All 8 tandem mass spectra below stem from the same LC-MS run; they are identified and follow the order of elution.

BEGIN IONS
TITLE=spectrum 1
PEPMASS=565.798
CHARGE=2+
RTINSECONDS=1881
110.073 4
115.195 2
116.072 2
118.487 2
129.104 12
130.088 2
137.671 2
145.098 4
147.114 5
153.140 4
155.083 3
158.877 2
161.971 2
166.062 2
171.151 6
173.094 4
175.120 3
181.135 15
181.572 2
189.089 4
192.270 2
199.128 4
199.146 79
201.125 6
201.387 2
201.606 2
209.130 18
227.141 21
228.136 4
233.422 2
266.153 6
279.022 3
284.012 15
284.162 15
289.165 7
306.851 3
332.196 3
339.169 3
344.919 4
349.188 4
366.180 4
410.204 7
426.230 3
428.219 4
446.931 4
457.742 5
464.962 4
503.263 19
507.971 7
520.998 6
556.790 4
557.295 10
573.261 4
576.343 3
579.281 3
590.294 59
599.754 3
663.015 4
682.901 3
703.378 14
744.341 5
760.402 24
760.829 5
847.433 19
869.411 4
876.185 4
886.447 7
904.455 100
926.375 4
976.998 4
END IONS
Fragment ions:
y1-18 129.104
y1-17 130.088
y1 147.114
a2 199.146
y2-17 201.125
b2-18 209.130
b2 227.141
b3-18 266.153
b3 284.162
y3 332.196
b5-18 410.204
b5 428.219
y5 503.263
parent-18^2+ 556.790
y6 590.294
y7 703.378
y8 760.402
y9 847.433
y10-18 886.447
y10 904.455
Likeliest peptide: (ac)-ALGSGISGNNAK
Confidence: very high
Could also be: nothing close

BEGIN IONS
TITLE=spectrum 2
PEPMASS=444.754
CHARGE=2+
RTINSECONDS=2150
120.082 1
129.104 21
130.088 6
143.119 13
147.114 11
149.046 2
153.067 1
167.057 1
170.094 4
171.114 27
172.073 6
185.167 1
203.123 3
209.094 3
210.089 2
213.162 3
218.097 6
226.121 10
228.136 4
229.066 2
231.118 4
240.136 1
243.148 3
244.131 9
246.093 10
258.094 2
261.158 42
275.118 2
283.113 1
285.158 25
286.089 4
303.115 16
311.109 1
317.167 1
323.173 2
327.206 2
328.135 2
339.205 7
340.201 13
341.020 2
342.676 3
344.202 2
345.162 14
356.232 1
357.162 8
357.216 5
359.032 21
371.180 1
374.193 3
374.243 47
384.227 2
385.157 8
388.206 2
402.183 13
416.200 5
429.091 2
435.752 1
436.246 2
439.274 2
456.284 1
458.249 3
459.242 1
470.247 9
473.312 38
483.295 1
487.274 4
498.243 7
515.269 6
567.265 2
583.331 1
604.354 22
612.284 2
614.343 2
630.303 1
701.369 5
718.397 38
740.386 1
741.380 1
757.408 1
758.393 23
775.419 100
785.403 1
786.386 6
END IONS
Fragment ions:
y1-18 129.104
y1-17 130.088
a2 143.119
y1 147.114
b2 171.114
internal GN 172.073
internal VL-28 185.167
internal MV-28 203.123
internal VL 213.162
internal NM-28 218.097
internal LN 228.136
internal MV 231.118
y2-18 243.148
y2-17 244.131
internal NM 246.093
y2 261.158
b3 285.158
internal GNM 303.115
internal VLN 327.206
internal MVL 344.202
internal NMV 345.162
y3-18 356.232
y3-17 357.216
y3 374.243
a4 388.206
internal GNMV 402.183
b4 416.200
parent-18^2+ 435.752
parent-17^2+ 436.246
y4-17 456.284
internal NMVL 458.249
y4 473.312
a5 487.274
b5-17 498.243
b5 515.269
y5 604.354
y6-17 701.369
y6 718.397
y7-17 758.393
y7 775.419
Likeliest peptide: LGNMVLNK
Confidence: very high
Could also be: nothing close

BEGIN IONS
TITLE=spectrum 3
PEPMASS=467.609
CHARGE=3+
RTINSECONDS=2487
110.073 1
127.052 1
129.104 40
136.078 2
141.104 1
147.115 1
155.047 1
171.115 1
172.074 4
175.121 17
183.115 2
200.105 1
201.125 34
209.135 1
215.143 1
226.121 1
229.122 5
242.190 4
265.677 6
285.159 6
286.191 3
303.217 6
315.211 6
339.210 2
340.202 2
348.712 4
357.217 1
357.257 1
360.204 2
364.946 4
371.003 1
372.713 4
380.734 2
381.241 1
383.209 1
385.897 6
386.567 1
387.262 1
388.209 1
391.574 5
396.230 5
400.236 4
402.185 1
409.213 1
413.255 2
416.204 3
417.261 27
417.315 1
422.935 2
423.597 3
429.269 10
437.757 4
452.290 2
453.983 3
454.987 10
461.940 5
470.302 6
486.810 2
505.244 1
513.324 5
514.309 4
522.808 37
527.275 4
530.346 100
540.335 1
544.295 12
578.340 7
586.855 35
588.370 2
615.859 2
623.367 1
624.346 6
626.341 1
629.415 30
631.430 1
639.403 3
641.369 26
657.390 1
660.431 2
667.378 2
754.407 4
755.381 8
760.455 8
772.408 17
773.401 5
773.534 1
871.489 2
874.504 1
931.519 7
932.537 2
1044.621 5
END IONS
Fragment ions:
internal LG 171.115
internal GN 172.074
y1 175.121
a2 201.125
y3^2+ 209.135
b2 229.122
internal LK 242.190
y4^2+ 265.677
internal LGN 285.159
y2-17 286.191
y2 303.217
y5^2+ 315.211
b3-18 339.210
b3 357.217
y6^2+ 380.734
y10^3+ 391.574
y3-17 400.236
internal GNMV 402.185
internal KLGN 413.255
internal LGNM 416.204
y3 417.261
y11^3+ 429.269
y7^2+ 437.757
b4-18 452.290
parent-17^3+ 461.940
b4 470.302
y4-17 513.324
y9^2+ 522.808
y4 530.346
y10-17^2+ 578.340
y10^2+ 586.855
b6-17 624.346
y5 629.415
b6 641.369
b7-17 755.381
y6 760.455
b7 772.408
y7 874.504
y8 931.519
Likeliest peptide: DLKLGNMVLNKR
Confidence: very high
Could also be: nothing close

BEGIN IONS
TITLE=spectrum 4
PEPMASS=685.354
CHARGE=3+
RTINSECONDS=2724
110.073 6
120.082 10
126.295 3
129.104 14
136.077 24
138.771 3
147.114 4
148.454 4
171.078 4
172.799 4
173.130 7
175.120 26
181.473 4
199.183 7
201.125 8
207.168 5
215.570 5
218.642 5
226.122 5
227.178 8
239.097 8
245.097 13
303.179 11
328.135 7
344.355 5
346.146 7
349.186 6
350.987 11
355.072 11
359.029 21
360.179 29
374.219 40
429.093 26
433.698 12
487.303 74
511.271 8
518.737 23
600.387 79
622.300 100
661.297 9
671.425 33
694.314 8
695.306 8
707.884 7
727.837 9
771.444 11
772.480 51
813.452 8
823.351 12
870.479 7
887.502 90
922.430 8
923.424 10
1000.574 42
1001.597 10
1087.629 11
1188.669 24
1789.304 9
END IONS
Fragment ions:
Imm-H 110.073
internal SL-28 173.130
y1 175.120
internal IL-28 199.183
internal SL 201.125
internal QP 226.122
internal IL 227.178
internal PM(ox) 245.097
y2 303.179
internal PM(ox)T-18 328.135
internal PM(ox)T 346.146
b7^2+ 360.179
y3 374.219
b8^2+ 433.698
y4 487.303
b10-18^2+ 518.737
y5 600.387
b6 622.300
y6 671.425
y13-18^2+ 707.884
b14^2+ 727.837
y7 772.480
y8-17 870.479
y8 887.502
y10 1087.629
y11 1188.669
Likeliest peptide: LGHDAQPM(ox)TSLDTAILAQR
Confidence: very high
Could also be: nothing close

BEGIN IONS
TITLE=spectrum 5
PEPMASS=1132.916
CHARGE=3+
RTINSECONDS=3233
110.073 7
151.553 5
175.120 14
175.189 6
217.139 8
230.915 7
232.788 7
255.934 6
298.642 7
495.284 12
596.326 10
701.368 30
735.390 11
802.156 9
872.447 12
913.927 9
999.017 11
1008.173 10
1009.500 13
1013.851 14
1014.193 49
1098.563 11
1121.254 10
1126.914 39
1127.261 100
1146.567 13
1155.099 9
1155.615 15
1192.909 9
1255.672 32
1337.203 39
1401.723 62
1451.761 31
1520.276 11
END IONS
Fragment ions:
Imm-H 110.073
y1 175.120
a2 217.139
b4 495.284
b5 596.326
b12^2+ 701.368
y6 735.390
y7 872.447
y8 1009.500
y26^3+ 1013.851
y26^3+ 13C 1014.193
y19^2+ 1098.563
parent-18^3+ 1126.914
parent-17^3+ 1127.261
y9 1146.567
y20^2+ 1155.099
b12 1401.723
y25^2+ 1451.761
y26^2+ 1520.276
Likeliest peptide: MLLHTEYSLLSLLHTQDGVVHHHGLFQDR
Confidence: high
Could also be: nothing close

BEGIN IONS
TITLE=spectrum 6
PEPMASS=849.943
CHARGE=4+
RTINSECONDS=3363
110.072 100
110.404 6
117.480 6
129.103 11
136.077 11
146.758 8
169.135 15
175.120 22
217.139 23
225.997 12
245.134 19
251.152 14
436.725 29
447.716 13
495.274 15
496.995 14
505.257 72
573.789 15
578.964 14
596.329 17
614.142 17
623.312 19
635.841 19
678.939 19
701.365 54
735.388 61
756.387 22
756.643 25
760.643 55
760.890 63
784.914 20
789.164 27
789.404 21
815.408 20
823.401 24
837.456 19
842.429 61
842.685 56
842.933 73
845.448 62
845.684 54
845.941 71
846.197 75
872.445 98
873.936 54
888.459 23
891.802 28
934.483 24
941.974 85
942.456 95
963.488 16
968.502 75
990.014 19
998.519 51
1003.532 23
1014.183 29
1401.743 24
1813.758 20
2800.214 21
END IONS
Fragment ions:
Imm-H 110.072
Imm-Y 136.077
y1 175.120
a2 217.139
b2 245.134
internal LH 251.152
y7^2+ 436.725
b4 495.274
y8^2+ 505.257
y9^2+ 573.789
b5 596.329
y10^2+ 623.312
b11-18^2+ 635.841
b12^2+ 701.365
y6 735.388
y26^4+ 760.643
y26^4+ 13C 760.890
b22^3+ 842.429
parent-18^4+ 845.448
parent-17^4+ 845.684
parent-17^4+ 13C 845.941
parent-17^4+ 13C2 846.197
y7 872.445
y24^3+ 934.483
y16^2+ 941.974
b17-17^2+ 990.014
b17^2+ 998.519
b12 1401.743
Likeliest peptide: MLLHTEYSLLSLLHTQDGVVHHHGLFQDR
Confidence: high
Could also be: nothing close

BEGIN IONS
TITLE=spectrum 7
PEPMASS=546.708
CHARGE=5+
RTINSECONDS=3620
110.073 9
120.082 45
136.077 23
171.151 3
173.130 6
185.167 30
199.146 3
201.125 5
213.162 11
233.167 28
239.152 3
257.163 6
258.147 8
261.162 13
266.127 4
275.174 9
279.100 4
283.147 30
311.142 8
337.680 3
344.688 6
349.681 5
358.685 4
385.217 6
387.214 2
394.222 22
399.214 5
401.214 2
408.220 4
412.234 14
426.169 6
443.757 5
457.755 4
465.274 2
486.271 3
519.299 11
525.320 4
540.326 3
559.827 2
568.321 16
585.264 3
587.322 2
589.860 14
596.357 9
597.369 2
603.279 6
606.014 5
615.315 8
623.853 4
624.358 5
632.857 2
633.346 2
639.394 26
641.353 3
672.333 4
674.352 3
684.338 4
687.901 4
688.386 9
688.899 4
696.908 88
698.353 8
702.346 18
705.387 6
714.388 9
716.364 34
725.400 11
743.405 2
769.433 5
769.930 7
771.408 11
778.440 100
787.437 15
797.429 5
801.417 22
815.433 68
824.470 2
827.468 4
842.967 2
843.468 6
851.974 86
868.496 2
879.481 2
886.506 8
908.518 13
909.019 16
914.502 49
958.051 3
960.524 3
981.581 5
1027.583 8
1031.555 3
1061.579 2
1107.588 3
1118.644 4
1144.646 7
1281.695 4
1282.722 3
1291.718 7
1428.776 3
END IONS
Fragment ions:
Imm-H 110.073
Imm-F 120.082
Imm-Y 136.077
internal VV-28 171.151
a2 173.130
internal VI-28 185.167
internal VV 199.146
b2 201.125
internal VI 213.162
internal IF-28 233.167
y2-18 257.163
y2-17 258.147
internal IF 261.162
internal HQ 266.127
y2 275.174
internal YD 279.100
internal FY-28 283.147
internal FY 311.142
b6-18^2+ 349.681
b6^2+ 358.685
y3-18 394.222
b7-18^2+ 399.214
b7^2+ 408.220
y3 412.234
internal FYD 426.169
b8^2+ 457.755
b4 486.271
y13^3+ 519.299
y4 525.320
y9^2+ 540.326
y14^3+ 568.321
a5 587.322
y10^2+ 589.860
y5 596.357
y15^3+ 606.014
b5 615.315
y11^2+ 639.394
y12-18^2+ 687.901
y12^2+ 696.908
b6-18 698.353
b6 716.364
y6 725.400
y13-18^2+ 769.433
y13-17^2+ 769.930
y13^2+ 778.440
a7 787.437
b7-18 797.429
b7 815.433
y7 824.470
y14-18^2+ 842.967
y14-17^2+ 843.468
y14^2+ 851.974
a8 886.506
y15^2+ 908.518
y15^2+ 13C 909.019
b8 914.502
y16^2+ 958.051
b9 1027.583
Likeliest peptide: LSERETVVIFYDVVRVVEALHQK
Confidence: very high
Could also be: nothing close

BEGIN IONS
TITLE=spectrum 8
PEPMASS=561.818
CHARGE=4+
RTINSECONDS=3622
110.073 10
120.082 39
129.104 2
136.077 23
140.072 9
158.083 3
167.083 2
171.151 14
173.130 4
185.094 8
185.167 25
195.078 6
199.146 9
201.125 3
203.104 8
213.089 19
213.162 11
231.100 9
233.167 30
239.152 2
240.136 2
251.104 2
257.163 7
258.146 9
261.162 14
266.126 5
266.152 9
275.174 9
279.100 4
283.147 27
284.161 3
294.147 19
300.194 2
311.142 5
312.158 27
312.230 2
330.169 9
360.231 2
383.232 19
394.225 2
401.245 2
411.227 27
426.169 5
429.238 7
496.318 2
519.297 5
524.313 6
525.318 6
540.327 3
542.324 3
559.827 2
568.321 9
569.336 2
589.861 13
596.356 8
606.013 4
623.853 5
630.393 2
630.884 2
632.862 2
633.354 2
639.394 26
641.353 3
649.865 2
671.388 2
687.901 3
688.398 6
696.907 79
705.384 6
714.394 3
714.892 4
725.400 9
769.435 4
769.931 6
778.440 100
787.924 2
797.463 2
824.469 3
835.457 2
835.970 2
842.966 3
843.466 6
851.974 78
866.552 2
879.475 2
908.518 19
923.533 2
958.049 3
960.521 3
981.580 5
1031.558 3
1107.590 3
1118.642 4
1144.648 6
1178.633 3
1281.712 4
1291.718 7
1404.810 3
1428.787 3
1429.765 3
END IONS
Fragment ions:
Imm-H 110.073
Imm-F 120.082
y1-18 129.104
Imm-Y 136.077
internal VV-28 171.151
internal TV-28 173.130
internal VI-28 185.167
internal VV 199.146
internal TV 201.125
a2 203.104
b2-18 213.089
internal VI 213.162
b2 231.100
internal IF-28 233.167
internal YD-28 251.104
y2-18 257.163
y2-17 258.146
internal IF 261.162
internal HQ 266.126
y2 275.174
internal YD 279.100
internal FY-28 283.147
internal TVV 300.194
internal FY 311.142
b3-18 312.158
internal VVI 312.230
b3 330.169
internal VIF 360.231
y3-18 394.225
a4 401.245
b4-18 411.227
internal FYD 426.169
b4 429.238
y13^3+ 519.297
b5-18 524.313
y4 525.318
y9^2+ 540.327
b5 542.324
y14^3+ 568.321
y10^2+ 589.861
y5 596.356
y15^3+ 606.013
y11-18^2+ 630.393
y11-17^2+ 630.884
y11^2+ 639.394
b6-18 671.388
y12-18^2+ 687.901
y12-17^2+ 688.398
y12^2+ 696.907
y6 725.400
y13-18^2+ 769.435
y13-17^2+ 769.931
y13^2+ 778.440
y7 824.469
y14-18^2+ 842.966
y14-17^2+ 843.466
y14^2+ 851.974
y15^2+ 908.518
y8 923.533
y16^2+ 958.049
Likeliest peptide: ETVVIFYDVVRVVEALHQK
Confidence: very high
Could also be: nothing close

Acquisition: The analysed material came from Homo sapiens. Digestion protease: trypsin. The experiment used HCD for fragmentation.